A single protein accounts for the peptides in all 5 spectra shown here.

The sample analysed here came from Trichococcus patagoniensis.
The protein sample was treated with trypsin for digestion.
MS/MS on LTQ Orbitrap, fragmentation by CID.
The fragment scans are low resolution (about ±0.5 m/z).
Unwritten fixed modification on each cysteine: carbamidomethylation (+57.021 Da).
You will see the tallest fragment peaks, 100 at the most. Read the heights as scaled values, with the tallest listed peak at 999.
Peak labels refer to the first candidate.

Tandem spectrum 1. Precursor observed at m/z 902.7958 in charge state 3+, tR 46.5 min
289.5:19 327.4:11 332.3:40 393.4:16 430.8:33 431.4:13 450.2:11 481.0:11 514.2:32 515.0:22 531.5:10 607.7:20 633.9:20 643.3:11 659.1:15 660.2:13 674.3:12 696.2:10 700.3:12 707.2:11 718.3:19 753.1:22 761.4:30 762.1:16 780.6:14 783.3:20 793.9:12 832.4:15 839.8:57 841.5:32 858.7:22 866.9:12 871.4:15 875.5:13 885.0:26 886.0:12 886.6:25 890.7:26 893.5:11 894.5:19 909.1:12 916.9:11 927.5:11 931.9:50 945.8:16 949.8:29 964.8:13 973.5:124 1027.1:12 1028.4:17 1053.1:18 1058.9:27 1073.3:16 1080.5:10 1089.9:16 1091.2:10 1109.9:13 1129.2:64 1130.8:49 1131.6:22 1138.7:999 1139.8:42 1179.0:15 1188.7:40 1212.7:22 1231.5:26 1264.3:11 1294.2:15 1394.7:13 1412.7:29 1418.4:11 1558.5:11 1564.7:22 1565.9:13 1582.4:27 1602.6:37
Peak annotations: 1138.7 y21^2, 973.5 b18^2, 332.3 b3, 841.5 y23^3, 761.4 y7, 1412.7 y13
Peptide matches:
1) SPFVPGWDTHGLPIEQALTNTGVNR, probability 99%

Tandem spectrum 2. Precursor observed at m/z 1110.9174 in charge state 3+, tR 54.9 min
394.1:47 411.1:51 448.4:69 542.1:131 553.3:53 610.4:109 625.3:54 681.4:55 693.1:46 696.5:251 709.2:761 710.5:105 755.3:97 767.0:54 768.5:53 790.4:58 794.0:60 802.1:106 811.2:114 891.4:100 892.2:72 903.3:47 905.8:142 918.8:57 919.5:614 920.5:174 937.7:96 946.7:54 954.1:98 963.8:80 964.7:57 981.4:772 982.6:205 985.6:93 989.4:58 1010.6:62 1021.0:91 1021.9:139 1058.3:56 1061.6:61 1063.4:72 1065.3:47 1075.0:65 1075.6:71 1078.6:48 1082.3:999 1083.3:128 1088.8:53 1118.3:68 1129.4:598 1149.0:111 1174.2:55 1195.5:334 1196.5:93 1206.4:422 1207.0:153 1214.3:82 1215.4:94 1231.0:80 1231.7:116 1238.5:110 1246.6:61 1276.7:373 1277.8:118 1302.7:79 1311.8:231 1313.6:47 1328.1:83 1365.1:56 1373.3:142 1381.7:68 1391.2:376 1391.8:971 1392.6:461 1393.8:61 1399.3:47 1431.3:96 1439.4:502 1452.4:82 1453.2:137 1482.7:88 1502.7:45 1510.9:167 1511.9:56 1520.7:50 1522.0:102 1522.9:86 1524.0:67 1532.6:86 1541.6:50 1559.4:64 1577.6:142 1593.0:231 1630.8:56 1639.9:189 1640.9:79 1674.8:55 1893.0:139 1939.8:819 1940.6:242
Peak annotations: 1082.3 y10, 1391.8 y13, 1939.8 b17, 981.4 y9, 709.2 b6, 919.5 b8, 1129.4 b10, 1439.4 b12, 1392.6 y13 M+1, 1206.4 y22^2, 1276.7 b11, 1195.5 y11, 696.5 y13^2, 1593.0 b29^2, 1311.8 y24^2, 1639.9 b14, 920.5 b8 M+1, 1510.9 b13, 905.8 b16^2, 1577.6 y15, 1021.9 y28^3, 1453.2 b26^2, 1083.3 y10 M+1, 1277.8 b11 M+1, 1149.0 y21-H2O^2, 610.4 b5, 1522.0 b27^2, 891.4 a8, 755.3 y7, 1196.5 y11 M+1, 1482.7 y27^2 or a13, 1532.6 y28^2, 1302.7 y24-H2O^2, 1640.9 b14 M+1, 1511.9 b13 M+1, 946.7 y18^2, 553.3 b4, 1520.7 y14, 1065.3 y10-NH3, 1502.7 y14-H2O
Peptide matches:
1) (-17.03)-QRVWGVPLPIFYAENGEPVITPETIDHAAK, probability 99%

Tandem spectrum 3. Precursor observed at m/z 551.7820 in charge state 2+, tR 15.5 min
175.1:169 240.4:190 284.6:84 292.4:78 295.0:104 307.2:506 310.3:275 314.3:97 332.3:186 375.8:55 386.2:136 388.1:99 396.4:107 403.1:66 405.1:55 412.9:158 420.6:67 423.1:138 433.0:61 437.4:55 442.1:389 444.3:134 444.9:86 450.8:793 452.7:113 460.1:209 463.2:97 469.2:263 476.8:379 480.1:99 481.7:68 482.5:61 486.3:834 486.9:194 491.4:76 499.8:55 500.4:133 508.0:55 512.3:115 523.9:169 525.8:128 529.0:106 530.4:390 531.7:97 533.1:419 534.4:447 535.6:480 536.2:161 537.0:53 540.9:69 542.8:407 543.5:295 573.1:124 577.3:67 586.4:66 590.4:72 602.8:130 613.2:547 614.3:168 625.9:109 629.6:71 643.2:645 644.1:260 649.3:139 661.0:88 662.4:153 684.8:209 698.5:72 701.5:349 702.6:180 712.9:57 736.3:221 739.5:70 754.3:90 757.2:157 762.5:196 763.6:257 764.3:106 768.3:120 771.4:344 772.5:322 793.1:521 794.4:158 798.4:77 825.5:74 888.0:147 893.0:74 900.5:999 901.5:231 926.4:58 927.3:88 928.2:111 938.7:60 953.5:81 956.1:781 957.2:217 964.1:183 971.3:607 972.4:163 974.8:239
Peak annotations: 900.5 y7, 486.3 y8^2, 450.8 y7^2, 643.2 y5, 971.3 y8, 542.8 parent-H2O^2, 771.4 y6, 310.3 y2, 644.1 y5 M+1, 901.5 y7 M+1, 460.1 b4, 175.1 a2, 972.4 y8 M+1, 423.1 y3, 386.2 y6^2, 405.1 y3-H2O
Peptide matches:
1) MAEKGYIYK, probability 99%

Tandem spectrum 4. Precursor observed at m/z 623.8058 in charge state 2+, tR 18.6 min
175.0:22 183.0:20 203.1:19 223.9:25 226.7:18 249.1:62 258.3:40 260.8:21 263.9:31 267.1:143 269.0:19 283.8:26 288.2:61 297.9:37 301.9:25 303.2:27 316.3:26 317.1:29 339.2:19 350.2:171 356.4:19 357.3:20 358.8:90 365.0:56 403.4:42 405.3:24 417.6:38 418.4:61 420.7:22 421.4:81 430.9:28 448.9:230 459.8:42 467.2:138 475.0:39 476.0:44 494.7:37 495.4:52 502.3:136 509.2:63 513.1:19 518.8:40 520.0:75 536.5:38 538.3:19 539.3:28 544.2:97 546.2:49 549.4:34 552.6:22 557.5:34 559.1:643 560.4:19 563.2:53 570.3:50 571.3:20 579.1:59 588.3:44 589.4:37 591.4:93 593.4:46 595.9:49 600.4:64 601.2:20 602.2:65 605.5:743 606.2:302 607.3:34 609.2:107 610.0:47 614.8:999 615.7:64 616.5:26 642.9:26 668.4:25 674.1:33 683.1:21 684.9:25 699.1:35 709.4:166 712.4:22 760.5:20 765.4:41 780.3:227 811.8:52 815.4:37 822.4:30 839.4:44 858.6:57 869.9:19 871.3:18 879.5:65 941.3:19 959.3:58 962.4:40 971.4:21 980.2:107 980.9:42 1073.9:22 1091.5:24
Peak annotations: 614.8 parent-H2O^2, 559.1 y9^2, 780.3 y6, 350.2 b3-H2O, 709.4 y5, 267.1 b2, 467.2 b4, 879.5 y7, 249.1 b2-H2O, 288.2 y2, 959.3 b8, 546.2 y4, 962.4 y8-H2O, 175.0 y1
Peptide matches:
1) EHTVAYEELR, probability 99%

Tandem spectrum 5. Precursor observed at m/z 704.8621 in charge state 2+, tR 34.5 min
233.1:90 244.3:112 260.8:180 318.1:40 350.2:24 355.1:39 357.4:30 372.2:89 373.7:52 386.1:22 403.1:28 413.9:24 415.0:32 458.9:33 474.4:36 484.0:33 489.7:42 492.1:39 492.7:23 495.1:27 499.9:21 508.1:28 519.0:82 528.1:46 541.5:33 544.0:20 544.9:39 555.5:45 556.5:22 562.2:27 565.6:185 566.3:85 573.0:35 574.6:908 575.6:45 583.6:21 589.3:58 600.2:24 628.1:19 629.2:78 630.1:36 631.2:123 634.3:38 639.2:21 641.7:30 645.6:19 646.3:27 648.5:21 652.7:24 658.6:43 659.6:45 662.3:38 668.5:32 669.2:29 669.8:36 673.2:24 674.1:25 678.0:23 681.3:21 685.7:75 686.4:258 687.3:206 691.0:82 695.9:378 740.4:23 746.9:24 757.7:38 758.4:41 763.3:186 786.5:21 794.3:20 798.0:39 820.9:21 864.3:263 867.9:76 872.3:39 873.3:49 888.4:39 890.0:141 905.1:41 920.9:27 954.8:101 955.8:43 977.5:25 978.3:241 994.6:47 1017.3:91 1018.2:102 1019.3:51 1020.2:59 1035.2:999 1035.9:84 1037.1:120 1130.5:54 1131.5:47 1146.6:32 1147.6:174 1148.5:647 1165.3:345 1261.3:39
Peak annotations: 1035.2 y9, 574.6 y10^2, 1148.5 y10, 695.9 parent-H2O^2, 1165.3 b10, 864.3 y7, 978.3 y8, 763.3 y6, 260.8 b2, 1147.6 b10-H2O, 631.2 y11^2, 1037.1 b9, 244.3 y2, 1018.2 y9-NH3, 1017.3 y9-H2O, 233.1 a2, 372.2 y3, 519.0 y4, 629.2 b6-NH3, 1130.5 y10-H2O, 873.3 b8-NH3, 528.1 b5-NH3, 872.3 b8-H2O, 355.1 y3-NH3, 634.3 y5, 630.1 b6-NH3 M+1, 403.1 a4, 646.3 b6, 628.1 b6-H2O
Peptide matches:
1) FLIGNTEDFQPK, probability 99%

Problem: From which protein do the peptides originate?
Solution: Isoleucine--tRNA ligase (ileS, A0A2T5IR36).

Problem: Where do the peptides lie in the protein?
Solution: SPFVPGWDTHGLPIEQALTNTGVNR (88-112), MAEKGYIYK (170-178), QRVWGVPLPIFYAENGEPVITPETIDHAAK (454-483), FLIGNTEDFQPK (652-663), EHTVAYEELR (664-673).

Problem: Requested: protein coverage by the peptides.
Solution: The covered part amounts to 86 of 926 residues (9%).